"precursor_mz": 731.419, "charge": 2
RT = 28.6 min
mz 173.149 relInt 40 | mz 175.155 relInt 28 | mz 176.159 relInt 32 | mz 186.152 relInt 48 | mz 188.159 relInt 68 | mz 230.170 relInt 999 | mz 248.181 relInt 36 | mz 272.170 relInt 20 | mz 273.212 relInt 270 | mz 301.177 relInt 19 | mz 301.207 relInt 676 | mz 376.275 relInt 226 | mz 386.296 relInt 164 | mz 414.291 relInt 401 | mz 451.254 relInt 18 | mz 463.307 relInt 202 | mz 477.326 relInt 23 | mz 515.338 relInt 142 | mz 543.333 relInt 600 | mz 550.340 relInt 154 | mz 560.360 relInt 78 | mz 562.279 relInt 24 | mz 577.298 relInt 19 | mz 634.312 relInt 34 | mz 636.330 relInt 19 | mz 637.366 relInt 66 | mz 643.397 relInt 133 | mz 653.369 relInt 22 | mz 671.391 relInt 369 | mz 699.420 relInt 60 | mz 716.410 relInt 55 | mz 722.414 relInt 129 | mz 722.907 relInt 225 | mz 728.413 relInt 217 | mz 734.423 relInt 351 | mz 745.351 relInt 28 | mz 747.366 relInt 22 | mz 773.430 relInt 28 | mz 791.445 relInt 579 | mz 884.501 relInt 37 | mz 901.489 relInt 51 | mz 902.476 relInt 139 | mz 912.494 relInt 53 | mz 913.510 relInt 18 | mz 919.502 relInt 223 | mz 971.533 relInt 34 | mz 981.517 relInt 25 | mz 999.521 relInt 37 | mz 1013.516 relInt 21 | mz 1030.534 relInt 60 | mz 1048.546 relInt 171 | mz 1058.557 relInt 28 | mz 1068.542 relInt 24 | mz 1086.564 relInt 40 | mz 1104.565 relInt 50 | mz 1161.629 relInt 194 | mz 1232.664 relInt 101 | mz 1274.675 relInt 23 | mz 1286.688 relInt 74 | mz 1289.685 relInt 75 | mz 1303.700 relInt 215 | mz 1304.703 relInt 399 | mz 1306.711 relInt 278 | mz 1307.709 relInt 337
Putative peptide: [TMT6plex]-ALEQGPSSSK[TMT6plex]
Assignment confidence: firm, 99%
Modifications: a TMT 6/10/11-plex tag on the N-terminus and a TMT 6/10/11-plex tag on K10; Formula: C57[13C]8H110N14[15N]2O21; Calculated mass: 1460.8241 Da; Backbone bonds with an ion: 9 of 9; Protein: E3 ubiquitin-protein ligase UHRF1 (Uhrf1, Q8VDF2); Protein positions: 632-641; Protein's organism: Mus musculus; Order not fixed by the main ion series: none
Fragment annotation: [(230.170, "cleaved tag"), (273.212, "a1+"), (301.207, "b1+"), (376.275, "y1+"), (386.296, "a2+"), (414.291, "b2+"), (451.254, "y7-H2O++"), (463.307, "y2+"), (515.338, "a3+"), (543.333, "b3+"), (550.340, "y3+"), (637.366, "y4+"), (643.397, "a4+"), (671.391, "b4+"), (716.410, "y5-H2O+"), (722.414, "parent-H2O++"), (722.907, "parent-NH3++"), (728.413, "b5+"), (734.423, "y5+"), (773.430, "y6-H2O+"), (791.445, "y6+"), (884.501, "a7+"), (901.489, "y7-H2O+"), (902.476, "y7-NH3+"), (912.494, "b7+"), (919.502, "y7+"), (971.533, "a8+"), (981.517, "b8-H2O+"), (999.521, "b8+"), (1030.534, "y8-H2O+"), (1048.546, "y8+"), (1068.542, "b9-H2O+"), (1086.564, "b9+"), (1161.629, "y9+")]

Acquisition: Species listed for the study: Homo sapiens and Mus musculus. Recorded for this sample: method: TMT isobaric labelling, high pH reversed-phase fractionation, nanoLC-MS/MS DDA; fraction: fraction 10. Enzyme: trypsin. Spectra were acquired by HCD fragmentation.